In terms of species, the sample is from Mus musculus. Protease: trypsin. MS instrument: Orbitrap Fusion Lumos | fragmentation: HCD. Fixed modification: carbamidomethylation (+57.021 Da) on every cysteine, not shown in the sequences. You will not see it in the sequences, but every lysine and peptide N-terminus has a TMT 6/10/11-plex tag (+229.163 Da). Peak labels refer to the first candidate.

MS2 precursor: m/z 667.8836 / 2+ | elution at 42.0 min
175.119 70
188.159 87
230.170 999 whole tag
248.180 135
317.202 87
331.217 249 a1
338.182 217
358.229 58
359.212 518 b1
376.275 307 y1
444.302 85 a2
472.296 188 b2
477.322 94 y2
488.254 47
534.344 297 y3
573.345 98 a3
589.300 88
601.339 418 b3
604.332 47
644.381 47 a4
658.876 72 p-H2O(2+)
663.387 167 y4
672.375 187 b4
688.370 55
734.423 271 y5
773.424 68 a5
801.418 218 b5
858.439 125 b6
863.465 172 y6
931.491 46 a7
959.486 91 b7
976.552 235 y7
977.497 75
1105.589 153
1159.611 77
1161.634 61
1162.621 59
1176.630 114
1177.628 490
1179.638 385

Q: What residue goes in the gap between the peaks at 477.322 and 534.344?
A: The observed gap, 57.022, agrees with the residue mass of glycine (G), 57.021.

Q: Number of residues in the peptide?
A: 8 residues long.

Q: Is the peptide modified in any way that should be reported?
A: Nope.

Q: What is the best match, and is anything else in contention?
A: ELEAEGTK
Conf.: 0.99

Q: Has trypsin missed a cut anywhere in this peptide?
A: Missed sites: 0.

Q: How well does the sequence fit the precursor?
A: The calculated m/z comes out at 667.8820, for an error of +2.4 ppm.